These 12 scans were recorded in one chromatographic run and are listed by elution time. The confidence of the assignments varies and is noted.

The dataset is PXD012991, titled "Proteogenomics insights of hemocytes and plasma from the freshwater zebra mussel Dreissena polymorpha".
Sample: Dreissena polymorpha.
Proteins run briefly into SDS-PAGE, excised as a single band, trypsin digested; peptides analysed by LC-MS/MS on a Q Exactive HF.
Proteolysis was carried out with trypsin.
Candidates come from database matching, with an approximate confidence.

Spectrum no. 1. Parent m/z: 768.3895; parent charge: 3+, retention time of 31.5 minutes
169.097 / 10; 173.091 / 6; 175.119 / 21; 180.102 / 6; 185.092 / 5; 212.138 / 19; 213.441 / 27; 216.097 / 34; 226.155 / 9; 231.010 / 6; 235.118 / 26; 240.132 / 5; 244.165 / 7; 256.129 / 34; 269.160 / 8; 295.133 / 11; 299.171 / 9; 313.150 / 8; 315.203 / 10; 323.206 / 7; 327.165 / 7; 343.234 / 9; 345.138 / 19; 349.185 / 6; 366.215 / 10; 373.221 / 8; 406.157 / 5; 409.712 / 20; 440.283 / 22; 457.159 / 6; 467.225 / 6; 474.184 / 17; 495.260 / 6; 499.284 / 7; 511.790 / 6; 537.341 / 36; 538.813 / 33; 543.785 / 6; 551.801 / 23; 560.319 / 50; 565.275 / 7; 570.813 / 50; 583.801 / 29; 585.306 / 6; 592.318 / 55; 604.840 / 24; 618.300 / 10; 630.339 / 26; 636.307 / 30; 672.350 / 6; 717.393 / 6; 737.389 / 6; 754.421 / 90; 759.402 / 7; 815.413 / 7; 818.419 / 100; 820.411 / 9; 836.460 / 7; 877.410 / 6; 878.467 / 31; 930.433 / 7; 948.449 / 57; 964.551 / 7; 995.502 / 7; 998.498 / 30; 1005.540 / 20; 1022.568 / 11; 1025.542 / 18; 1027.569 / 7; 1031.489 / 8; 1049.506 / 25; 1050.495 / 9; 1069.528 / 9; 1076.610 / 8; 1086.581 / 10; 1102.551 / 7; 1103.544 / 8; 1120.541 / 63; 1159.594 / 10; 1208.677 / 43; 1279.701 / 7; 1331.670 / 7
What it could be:
1. TAPSQPAHSTAAPPK(+43.01)PTGM(+15.99)GAIR, tentative
Measured neutral mass: 2302.147 Da
Assigned peaks:
175.119	y1
818.419	y8
409.712	y8++
495.260	y9++
1086.581	y10
543.785	y10++
592.318	y11++
173.091	b2
877.410	b9
1049.506	b11
1120.541	b12
754.421	y8-CH4SO
1022.568	y10-CH4SO
1069.528	y10-NH3
511.790	y10-CH4SO++
560.319	y11-CH4SO++
583.801	y11-NH3++
467.225	b5-H2O
636.307	b7-NH3
1031.489	b11-H2O
240.132	int. AAP
256.129	int. APS
313.150	int. PSQ
366.215	int. PPK(+43.01)
565.275	int. PAHSTA
618.300	int. PSQPAH

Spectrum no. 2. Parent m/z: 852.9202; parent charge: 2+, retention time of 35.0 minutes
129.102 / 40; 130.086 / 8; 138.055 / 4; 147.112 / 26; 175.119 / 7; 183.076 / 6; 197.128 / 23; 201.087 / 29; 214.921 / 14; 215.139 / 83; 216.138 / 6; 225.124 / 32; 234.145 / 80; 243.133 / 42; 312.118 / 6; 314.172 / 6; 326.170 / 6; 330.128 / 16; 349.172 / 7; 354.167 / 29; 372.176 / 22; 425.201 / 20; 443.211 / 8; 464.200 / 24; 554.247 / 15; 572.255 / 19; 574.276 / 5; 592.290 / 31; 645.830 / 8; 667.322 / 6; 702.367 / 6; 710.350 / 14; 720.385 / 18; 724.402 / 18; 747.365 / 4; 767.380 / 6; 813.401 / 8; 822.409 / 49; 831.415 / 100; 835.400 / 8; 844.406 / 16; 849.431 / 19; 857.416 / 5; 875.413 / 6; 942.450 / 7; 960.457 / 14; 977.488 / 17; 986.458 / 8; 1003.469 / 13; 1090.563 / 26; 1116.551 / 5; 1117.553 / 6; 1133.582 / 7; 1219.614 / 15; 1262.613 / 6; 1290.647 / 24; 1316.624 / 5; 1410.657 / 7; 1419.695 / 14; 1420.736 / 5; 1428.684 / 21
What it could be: unknown
Measured neutral mass: 1703.826 Da

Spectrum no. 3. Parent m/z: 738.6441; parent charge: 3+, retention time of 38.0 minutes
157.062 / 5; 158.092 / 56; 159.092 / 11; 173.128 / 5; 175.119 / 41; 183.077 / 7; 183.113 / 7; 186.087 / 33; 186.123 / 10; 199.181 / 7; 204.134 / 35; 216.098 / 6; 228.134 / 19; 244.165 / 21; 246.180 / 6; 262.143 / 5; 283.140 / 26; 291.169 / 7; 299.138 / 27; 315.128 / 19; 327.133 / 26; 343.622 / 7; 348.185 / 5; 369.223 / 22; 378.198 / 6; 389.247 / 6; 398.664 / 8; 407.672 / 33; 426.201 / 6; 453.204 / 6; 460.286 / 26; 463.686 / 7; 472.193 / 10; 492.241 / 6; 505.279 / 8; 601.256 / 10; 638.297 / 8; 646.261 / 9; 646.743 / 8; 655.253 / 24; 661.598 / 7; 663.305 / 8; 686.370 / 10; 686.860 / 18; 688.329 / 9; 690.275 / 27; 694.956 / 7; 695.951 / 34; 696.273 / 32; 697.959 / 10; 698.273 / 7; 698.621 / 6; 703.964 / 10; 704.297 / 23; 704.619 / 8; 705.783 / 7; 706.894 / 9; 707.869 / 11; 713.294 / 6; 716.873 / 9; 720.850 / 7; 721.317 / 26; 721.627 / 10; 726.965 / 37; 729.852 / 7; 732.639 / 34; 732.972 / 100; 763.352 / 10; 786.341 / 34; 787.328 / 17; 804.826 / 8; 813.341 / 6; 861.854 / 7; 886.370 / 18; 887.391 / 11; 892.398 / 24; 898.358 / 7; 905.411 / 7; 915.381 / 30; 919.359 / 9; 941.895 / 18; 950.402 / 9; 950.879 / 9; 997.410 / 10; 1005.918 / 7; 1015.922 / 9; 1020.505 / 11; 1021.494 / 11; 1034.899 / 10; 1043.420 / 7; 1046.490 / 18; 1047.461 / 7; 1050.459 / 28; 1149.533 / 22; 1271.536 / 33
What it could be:
1. NAEAERDELQDEIGNNSSGK plus a calcium ion in place of two protons (+37.947 Da), site not determined, fairly confident
Measured neutral mass: 2212.910 Da
Assigned peaks:
204.134	y2
291.169	y3
378.198	y4
492.241	y5
663.305	y7
472.193	y9++
950.402	y17++
1050.459	y19++
186.087	b2
315.128	b3
786.341	b7
915.381	b8
1271.536	b11
804.826	b14++
861.854	b15++
1005.918	b18++
186.123	y2-H2O
463.686	y9-NH3++
705.783	y13-H2O++
941.895	y17-NH3++
898.358	b8-NH3
158.092	a2
732.639	precursor-H2O+++
732.972	precursor-NH3+++

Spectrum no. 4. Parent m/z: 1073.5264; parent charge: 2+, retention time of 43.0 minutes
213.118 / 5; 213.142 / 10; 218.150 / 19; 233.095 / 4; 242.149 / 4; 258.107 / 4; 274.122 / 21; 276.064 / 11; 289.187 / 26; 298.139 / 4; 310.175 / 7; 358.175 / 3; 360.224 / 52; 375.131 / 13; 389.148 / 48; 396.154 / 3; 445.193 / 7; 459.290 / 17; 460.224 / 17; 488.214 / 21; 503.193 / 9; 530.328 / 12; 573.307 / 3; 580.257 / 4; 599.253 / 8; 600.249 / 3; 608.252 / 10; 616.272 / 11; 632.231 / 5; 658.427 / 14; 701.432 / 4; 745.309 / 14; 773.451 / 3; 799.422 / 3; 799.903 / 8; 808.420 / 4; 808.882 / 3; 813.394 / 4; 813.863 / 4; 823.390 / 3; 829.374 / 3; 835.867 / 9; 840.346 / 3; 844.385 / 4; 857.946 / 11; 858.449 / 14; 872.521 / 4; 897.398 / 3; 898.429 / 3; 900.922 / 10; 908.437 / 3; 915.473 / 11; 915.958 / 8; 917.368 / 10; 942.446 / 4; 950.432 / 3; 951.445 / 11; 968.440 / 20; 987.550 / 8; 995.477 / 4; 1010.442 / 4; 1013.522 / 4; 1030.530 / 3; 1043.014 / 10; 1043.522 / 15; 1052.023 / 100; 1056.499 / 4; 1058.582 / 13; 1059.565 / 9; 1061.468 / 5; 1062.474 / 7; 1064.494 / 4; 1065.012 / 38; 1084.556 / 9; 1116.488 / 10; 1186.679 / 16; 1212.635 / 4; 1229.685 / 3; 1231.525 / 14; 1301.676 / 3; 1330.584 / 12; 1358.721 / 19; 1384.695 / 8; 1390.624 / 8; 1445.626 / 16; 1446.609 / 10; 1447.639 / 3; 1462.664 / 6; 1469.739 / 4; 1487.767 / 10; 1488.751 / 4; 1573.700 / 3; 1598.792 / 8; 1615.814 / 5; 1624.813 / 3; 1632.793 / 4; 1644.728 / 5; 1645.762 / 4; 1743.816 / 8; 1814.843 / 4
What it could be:
1. IC(+57.02)DVQEGDK(+43.01)ADVDKAVAAAK, leaning
Measured neutral mass: 2145.038 Da
Assigned peaks:
218.150	y2
289.187	y3
360.224	y4
459.290	y5
530.328	y6
658.427	y7
773.451	y8
872.521	y9
987.550	y10
1058.582	y11
1229.685	y12
274.122	b2
389.148	b3
488.214	b4
616.272	b5
745.309	b6
917.368	b8
580.257	b10++
844.385	b15++
1384.695	y14-NH3
599.253	b5-NH3
835.867	b15-NH3++
460.224	a4
1065.012	precursor-NH3++
242.149	int. AVA
375.131	int. C(+57.02)DV
503.193	int. C(+57.02)DVQ

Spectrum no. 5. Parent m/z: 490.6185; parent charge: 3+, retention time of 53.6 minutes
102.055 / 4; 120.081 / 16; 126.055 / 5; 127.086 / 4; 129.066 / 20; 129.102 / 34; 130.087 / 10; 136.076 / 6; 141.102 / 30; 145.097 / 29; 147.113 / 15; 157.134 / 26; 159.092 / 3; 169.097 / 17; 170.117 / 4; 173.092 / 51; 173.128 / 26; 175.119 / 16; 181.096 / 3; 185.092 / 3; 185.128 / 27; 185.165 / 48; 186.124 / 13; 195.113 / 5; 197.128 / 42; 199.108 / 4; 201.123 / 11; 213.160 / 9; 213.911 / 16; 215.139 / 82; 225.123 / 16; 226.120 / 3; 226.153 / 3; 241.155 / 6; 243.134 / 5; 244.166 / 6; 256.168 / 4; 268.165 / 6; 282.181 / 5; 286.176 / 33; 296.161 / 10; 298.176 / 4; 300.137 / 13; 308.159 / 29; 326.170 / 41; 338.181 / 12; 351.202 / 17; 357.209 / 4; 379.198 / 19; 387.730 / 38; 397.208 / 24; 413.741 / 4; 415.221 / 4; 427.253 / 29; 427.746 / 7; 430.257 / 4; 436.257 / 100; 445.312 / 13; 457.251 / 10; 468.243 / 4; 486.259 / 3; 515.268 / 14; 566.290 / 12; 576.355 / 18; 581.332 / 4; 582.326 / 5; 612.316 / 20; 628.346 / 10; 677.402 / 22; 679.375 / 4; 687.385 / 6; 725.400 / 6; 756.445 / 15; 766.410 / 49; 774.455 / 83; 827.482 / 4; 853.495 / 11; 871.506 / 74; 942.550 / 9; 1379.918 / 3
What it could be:
1. EITALAPPTMK(+57.02)IK, leaning
Measured neutral mass: 1468.834 Da
Assigned peaks:
147.113	y1
445.312	y3
576.355	y4
677.402	y5
774.455	y6
387.730	y6++
871.506	y7
436.257	y7++
942.550	y8
243.134	b2
415.221	b4
129.102	y1-H2O
130.087	y1-NH3
756.445	y6-H2O
853.495	y7-H2O
427.253	y7-H2O++
427.746	y7-NH3++
225.123	b2-H2O
326.170	b3-H2O
397.208	b4-H2O
581.332	b6-H2O
102.055	a1
215.139	a2
141.102	int. AP-CO
145.097	int. TA-CO
157.134	int. AL-CO
169.097	int. AP
173.092	int. TA
181.096	int. PT-H2O
185.128	int. AL
195.113	int. PP
199.108	int. PT
256.168	int. ALA
268.165	int. ITA-H2O
282.181	int. LAP
286.176	int. ITA
296.161	int. PPT
515.268	int. PTMK(+57.02)
612.316	int. PPTMK(+57.02)
628.346	int. PTMK(+57.02)I
725.400	int. PPTMK(+57.02)I

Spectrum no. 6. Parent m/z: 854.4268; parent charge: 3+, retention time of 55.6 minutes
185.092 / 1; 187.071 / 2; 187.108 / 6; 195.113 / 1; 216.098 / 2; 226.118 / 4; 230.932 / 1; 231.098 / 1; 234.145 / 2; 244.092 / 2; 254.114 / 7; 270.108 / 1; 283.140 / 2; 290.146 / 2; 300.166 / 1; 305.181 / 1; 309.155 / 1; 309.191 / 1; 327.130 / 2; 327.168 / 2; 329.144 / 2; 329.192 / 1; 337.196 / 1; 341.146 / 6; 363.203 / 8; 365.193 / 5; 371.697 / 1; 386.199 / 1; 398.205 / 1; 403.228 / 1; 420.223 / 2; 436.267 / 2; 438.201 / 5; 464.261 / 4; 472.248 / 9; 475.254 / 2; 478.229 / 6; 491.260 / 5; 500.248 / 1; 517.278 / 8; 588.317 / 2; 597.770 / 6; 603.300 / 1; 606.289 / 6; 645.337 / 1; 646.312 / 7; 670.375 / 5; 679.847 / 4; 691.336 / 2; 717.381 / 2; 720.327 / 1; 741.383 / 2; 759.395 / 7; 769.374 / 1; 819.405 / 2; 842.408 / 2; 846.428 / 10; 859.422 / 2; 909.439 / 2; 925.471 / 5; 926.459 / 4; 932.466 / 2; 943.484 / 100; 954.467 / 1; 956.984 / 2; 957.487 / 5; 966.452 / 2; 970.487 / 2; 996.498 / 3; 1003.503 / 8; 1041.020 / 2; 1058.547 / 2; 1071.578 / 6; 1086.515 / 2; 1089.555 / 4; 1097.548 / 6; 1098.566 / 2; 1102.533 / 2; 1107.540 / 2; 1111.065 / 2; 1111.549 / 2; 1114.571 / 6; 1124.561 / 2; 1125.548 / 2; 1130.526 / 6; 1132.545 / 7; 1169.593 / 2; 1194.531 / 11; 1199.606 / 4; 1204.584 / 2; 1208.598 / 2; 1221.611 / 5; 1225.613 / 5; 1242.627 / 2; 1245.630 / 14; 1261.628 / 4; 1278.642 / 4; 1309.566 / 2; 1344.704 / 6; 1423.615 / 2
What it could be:
1. DAGPPPAPQTATSQQK(+43.01)PSLENIDR, fairly confident
Mods: carbamylation on K16 | Calculated mass: 2560.2518 Da | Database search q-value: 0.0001 | Measured neutral mass: 2560.259 Da
Assigned peaks:
290.146	y2
403.228	y3
517.278	y4
646.312	y5
759.395	y6
846.428	y7
943.484	y8
472.248	y8++
1114.571	y9
1242.627	y10
1111.065	y20++
187.071	b2
244.092	b3
341.146	b4
438.201	b5
606.289	b7
1003.503	b11
386.199	y3-NH3
500.248	y4-NH3
741.383	y6-H2O
371.697	y6-NH3++
925.471	y8-H2O
926.459	y8-NH3
1097.548	y9-NH3
1225.613	y10-NH3
1102.533	y20-NH3++
1086.515	b12-H2O
216.098	a3
185.092	int. PS
195.113	int. PP
226.118	int. PQ
300.166	int. QK(+43.01)
309.155	int. PQT-H2O
327.168	int. PQT
363.203	int. PPPA
398.205	int. APQT
491.260	int. PPAPQ
588.317	int. PPPAPQ

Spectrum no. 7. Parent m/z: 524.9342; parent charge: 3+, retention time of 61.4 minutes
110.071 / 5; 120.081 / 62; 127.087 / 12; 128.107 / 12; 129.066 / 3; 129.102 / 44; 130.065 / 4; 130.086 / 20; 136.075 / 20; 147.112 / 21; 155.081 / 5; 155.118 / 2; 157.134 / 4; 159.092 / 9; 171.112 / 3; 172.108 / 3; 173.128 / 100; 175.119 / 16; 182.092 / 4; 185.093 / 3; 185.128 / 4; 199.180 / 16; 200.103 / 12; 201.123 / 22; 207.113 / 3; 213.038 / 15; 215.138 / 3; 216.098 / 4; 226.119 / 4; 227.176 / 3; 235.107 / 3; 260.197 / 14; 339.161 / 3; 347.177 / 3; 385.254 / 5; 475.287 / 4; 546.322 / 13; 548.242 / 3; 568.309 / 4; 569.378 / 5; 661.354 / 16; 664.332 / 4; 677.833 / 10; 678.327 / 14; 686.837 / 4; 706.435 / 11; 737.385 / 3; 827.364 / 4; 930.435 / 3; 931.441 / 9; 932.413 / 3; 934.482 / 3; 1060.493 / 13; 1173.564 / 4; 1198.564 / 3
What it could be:
1. TVQAIETFDASQLK, carrying a sodium ion in place of a proton (+21.982 Da) at an undetermined site, fairly confident
Measured neutral mass: 1571.781 Da
Assigned peaks:
147.112	y1
260.197	y2
475.287	y4
546.322	y5
661.354	y6
1060.493	y9
1173.564	y10
686.837	y12++
201.123	b2
664.332	b6
129.102	y1-H2O
130.086	y1-NH3
677.833	y12-H2O++
678.327	y12-NH3++
173.128	a2
157.134	int. AI-CO
172.108	int. QA-CO
185.128	int. AI
200.103	int. QA
216.098	int. SQ
120.081	imm F

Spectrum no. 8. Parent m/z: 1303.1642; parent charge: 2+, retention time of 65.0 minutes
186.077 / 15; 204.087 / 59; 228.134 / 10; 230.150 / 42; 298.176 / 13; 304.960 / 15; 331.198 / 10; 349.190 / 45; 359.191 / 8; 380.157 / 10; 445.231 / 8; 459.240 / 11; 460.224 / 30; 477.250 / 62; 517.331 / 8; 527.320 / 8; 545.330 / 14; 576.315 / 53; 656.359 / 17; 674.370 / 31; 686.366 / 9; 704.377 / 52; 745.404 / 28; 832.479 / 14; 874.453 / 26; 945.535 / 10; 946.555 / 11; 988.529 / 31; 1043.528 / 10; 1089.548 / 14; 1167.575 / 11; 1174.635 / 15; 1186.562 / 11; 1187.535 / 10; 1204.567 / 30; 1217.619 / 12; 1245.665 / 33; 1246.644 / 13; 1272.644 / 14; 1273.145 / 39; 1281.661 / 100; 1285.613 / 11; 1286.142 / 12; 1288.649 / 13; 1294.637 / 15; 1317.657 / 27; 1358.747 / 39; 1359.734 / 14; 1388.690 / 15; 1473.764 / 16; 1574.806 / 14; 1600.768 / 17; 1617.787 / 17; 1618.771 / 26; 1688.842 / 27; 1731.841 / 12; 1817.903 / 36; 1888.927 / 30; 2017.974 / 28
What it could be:
1. TKTTLEAENTDLANDLK(+43.01)QVQMAK, fairly confident
Mods: carbamylation on K17 | Calculated mass: 2604.3065 Da | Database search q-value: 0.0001 | Measured neutral mass: 2604.314 Da
Assigned peaks:
349.190	y3
477.250	y4
576.315	y5
704.377	y6
1217.619	y10
1288.649	y11
230.150	b2
331.198	b3
545.330	b5
674.370	b6
745.404	b7
874.453	b8
1089.548	b10
1204.567	b11
1317.657	b12
1388.690	b13
459.240	y4-H2O
460.224	y4-NH3
527.320	b5-H2O
656.359	b6-H2O
1186.562	b11-H2O
1187.535	b11-NH3
517.331	a5
1294.637	precursor-NH3++
228.134	int. QV
445.231	int. TTLE

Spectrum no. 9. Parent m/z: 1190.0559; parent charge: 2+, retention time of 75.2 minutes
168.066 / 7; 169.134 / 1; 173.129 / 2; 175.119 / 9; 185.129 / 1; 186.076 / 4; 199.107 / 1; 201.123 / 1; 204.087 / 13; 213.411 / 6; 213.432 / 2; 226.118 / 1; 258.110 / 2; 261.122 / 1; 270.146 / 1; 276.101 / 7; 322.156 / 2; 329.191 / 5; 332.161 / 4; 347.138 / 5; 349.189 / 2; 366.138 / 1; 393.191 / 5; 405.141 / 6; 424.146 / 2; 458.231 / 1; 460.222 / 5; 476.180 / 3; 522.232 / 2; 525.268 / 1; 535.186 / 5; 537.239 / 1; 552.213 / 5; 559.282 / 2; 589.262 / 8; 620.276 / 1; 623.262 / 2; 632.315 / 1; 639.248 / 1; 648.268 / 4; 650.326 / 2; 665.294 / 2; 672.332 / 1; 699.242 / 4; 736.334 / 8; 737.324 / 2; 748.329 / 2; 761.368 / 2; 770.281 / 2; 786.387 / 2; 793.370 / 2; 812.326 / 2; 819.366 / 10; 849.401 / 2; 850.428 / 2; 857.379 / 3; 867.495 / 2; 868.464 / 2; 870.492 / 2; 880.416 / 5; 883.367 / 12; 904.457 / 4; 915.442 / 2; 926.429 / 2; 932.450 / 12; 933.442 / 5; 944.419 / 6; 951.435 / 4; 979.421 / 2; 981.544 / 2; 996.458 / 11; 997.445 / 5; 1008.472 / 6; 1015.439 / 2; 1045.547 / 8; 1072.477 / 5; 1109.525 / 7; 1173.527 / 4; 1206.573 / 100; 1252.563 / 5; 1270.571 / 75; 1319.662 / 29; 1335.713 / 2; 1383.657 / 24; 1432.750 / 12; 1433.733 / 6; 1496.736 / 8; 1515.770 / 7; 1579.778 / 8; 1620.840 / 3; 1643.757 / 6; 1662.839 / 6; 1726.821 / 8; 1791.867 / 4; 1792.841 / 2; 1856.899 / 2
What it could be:
1. LAMQEFM(+31.99)ILPTGASSFTEAM(+15.99)R, tentative
2. LAM(+31.99)QEFMILPTGASSFTEAM(+15.99)R, doubtful
Measured neutral mass: 2378.097 Da
Assigned peaks for the first candidate:
175.119	y1
322.156	y2
393.191	y3
522.232	y4
857.379	y7
944.419	y8
1015.439	y9
1072.477	y10
1173.527	y11
1270.571	y12
1383.657	y13
1496.736	y14
185.129	b2
883.367	b7
996.458	b8
1109.525	b9
1206.573	b10
329.191	y3-CH4SO
559.282	y5-CH4SO
880.416	y8-CH4SO
997.445	y9-H2O
1008.472	y10-CH4SO
1252.563	y12-H2O
1319.662	y13-CH4SO
1432.750	y14-CH4SO
979.421	b8-NH3
199.107	int. PT
258.110	int. QE

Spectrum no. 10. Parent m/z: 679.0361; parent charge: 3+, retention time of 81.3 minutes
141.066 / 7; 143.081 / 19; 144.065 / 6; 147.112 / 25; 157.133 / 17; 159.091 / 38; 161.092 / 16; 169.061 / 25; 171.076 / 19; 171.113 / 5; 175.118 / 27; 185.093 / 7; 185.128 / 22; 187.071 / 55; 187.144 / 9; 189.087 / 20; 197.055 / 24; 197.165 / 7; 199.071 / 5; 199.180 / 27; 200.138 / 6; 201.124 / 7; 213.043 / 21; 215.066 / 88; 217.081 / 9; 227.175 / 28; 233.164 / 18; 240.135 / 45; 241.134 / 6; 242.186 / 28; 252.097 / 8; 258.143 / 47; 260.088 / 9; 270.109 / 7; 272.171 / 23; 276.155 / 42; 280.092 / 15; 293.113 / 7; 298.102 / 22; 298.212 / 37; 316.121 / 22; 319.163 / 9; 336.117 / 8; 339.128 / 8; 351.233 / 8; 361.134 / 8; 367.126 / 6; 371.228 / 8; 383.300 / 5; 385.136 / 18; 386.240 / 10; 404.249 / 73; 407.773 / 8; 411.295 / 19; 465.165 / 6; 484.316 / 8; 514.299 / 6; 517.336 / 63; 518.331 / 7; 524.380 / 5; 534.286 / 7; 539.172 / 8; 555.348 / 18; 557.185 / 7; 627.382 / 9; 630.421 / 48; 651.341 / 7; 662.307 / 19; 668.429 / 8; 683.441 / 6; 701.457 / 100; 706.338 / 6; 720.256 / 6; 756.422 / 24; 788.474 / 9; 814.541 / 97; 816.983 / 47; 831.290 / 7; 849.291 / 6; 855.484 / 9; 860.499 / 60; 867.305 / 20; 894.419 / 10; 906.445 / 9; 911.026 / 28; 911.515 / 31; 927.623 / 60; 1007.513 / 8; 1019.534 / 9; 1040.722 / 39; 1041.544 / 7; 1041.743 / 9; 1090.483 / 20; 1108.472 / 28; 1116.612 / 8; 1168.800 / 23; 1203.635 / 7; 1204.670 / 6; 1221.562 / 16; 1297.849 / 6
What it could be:
1. (+42.01)-GDTSGDYEKLLLALIKEK, tentative
Measured neutral mass: 2034.086 Da
Assigned peaks:
147.112	y1
276.155	y2
404.249	y3
517.336	y4
630.421	y5
701.457	y6
351.233	y6++
814.541	y7
407.773	y7++
927.623	y8
1040.722	y9
1168.800	y10
1297.849	y11
788.474	y13++
816.983	y14++
860.499	y15++
911.026	y16++
215.066	b2
867.305	b8
1108.472	b10
1221.562	b11
258.143	y2-H2O
386.240	y3-H2O
683.441	y6-H2O
197.055	b2-H2O
298.102	b3-H2O
385.136	b4-H2O
557.185	b6-H2O
720.256	b7-H2O
849.291	b8-H2O
1090.483	b10-H2O
187.071	a2
157.133	int. LA-CO
161.092	int. TS-CO
171.076	int. TS-H2O
185.128	int. LA
189.087	int. TS
199.071	int. DT-H2O
199.180	int. LL-CO
217.081	int. DT
227.175	int. LL
242.186	int. KL
260.088	int. SGD
293.113	int. YE
298.212	int. LLA
336.117	int. GDY
361.134	int. DTSG
371.228	int. EKL
411.295	int. LLLA
465.165	int. GDYE
484.316	int. EKLL

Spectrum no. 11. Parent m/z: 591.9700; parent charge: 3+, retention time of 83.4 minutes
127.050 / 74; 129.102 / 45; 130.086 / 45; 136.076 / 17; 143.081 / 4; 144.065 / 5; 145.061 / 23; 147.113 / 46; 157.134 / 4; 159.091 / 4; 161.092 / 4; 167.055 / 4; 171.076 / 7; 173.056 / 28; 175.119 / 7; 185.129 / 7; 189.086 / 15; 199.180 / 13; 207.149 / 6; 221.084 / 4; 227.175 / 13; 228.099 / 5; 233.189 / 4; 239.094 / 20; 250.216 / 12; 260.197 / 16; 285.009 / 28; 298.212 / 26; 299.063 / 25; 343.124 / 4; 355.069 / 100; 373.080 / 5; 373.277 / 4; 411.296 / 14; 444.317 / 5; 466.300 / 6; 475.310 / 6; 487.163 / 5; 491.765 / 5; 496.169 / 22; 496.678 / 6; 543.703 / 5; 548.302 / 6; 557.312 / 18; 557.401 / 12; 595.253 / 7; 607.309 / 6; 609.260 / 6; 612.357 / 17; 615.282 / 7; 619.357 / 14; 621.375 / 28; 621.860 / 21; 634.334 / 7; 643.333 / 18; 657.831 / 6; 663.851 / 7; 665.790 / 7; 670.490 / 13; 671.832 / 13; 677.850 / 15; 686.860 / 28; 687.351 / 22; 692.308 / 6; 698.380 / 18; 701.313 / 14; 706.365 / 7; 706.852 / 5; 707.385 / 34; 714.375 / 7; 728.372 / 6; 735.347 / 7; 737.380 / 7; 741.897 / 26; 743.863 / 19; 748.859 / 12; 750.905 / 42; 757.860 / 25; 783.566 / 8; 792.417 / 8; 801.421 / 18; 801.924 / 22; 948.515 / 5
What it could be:
1. GDTSGDYEKLLLALIK with a calcium ion in place of two protons (+37.947 Da); the site is not settled, fairly confident
Measured neutral mass: 1772.888 Da
Assigned peaks:
147.113	y1
260.197	y2
373.277	y3
444.317	y4
557.401	y5
670.490	y6
783.566	y7
707.385	y12++
750.905	y13++
801.421	y14++
173.056	b2
496.169	b9++
609.260	b11++
665.790	b12++
701.313	b13++
757.860	b14++
129.102	y1-H2O
130.086	y1-NH3
698.380	y12-H2O++
741.897	y13-H2O++
792.417	y14-H2O++
343.124	b4-H2O
487.163	b9-H2O++
543.703	b10-H2O++
692.308	b13-H2O++
748.859	b14-H2O++
145.061	a2
298.212	int. LLA
411.296	int. LLLA
136.076	imm Y
801.924	y14++ 13C

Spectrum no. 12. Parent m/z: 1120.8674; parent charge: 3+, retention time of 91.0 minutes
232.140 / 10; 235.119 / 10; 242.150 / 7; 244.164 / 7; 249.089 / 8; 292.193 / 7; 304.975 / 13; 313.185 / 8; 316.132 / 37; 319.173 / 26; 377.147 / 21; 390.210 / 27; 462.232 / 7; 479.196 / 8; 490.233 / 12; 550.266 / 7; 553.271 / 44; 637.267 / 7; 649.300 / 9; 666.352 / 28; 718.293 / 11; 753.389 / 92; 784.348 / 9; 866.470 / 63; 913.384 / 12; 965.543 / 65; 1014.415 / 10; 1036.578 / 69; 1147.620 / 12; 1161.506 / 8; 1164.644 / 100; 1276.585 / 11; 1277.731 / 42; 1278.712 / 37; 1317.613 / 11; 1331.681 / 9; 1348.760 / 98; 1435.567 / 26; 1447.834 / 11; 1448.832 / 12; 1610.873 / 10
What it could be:
1. MTQIM(+31.99)FETFNC(+57.02)PAM(+15.99)YVAIQAVLSLYASGR, tentative
2. M(+31.99)TQIMFETFNC(+57.02)PAM(+15.99)YVAIQAVLSLYASGR, doubtful
Measured neutral mass: 3359.580 Da
Assigned peaks for the first candidate:
232.140	y2
319.173	y3
390.210	y4
553.271	y5
666.352	y6
753.389	y7
866.470	y8
965.543	y9
1036.578	y10
1164.644	y11
1277.731	y12
1348.760	y13
1447.834	y14
1610.873	y15
637.267	b5
784.348	b6
913.384	b7
1014.415	b8
1161.506	b9
1435.567	b11
1147.620	y11-NH3
242.150	int. QI
313.185	int. AIQ
316.132	int. PAM(+15.99)
479.196	int. PAM(+15.99)Y
649.300	int. PAM(+15.99)YVA
1448.832	y14 13C